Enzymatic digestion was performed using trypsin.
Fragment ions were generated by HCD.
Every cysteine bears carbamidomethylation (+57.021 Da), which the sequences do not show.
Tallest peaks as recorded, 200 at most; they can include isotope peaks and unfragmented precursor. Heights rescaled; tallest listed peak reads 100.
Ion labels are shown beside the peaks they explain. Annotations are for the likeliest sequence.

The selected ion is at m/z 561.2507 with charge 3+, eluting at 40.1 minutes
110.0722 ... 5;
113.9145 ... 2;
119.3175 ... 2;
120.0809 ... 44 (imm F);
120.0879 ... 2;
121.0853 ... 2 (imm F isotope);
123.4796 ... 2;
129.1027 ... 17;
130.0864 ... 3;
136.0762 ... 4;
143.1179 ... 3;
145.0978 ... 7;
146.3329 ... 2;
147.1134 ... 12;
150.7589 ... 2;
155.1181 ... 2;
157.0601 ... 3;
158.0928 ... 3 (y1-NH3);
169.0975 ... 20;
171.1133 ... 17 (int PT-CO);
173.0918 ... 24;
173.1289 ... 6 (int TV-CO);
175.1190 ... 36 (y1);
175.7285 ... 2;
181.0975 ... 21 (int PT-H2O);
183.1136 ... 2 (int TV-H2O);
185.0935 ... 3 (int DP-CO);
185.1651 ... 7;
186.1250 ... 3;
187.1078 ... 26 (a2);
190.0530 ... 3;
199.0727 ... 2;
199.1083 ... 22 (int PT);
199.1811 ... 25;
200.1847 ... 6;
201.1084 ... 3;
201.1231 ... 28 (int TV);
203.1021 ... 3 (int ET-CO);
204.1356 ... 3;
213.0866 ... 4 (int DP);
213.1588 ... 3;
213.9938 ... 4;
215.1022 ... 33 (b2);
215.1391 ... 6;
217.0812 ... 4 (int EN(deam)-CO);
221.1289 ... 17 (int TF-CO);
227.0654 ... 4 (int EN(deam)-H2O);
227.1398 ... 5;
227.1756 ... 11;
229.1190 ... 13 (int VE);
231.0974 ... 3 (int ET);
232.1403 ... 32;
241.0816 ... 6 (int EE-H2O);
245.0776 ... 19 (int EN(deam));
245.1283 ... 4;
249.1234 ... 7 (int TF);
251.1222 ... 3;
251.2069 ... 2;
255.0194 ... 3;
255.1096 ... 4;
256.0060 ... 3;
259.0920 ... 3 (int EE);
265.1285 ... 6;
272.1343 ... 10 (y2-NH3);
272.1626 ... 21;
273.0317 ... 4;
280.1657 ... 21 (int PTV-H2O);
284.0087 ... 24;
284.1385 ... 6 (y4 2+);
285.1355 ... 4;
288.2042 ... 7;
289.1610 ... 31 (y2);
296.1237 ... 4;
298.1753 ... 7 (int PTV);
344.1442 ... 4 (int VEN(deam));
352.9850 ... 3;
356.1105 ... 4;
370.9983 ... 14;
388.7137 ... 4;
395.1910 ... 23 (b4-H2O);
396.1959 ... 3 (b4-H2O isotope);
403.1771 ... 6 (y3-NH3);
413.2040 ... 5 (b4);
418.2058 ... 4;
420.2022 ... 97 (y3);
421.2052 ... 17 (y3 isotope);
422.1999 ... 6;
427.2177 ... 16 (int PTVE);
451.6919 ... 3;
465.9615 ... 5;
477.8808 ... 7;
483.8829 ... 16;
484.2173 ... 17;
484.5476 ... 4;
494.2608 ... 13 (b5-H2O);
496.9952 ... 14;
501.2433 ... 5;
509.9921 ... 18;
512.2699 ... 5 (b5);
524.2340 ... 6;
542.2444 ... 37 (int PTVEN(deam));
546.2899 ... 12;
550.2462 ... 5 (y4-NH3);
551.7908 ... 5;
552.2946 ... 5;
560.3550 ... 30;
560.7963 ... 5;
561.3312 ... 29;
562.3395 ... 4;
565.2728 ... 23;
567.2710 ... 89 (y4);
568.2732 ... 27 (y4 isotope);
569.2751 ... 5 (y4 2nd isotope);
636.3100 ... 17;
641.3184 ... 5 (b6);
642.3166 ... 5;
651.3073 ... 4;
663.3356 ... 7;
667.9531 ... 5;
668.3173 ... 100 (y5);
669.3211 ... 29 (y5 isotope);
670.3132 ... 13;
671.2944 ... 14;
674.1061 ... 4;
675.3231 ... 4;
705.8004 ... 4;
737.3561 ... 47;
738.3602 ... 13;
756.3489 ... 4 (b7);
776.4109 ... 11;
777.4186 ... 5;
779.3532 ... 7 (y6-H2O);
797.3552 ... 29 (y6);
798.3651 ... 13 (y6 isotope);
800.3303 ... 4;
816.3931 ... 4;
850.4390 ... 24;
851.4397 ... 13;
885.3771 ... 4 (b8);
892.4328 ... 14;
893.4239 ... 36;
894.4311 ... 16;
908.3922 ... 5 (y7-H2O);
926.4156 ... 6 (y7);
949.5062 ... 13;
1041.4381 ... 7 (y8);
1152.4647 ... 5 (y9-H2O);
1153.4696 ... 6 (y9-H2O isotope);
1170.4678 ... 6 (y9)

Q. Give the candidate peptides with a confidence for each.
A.
* VDPTVEN(deam)EETFMNR, confident, 99%

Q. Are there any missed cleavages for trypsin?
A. No.

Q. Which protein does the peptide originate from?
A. Mortality factor 4-like protein 1 (MORF4L1, Q9UBU8), residues 179 to 192.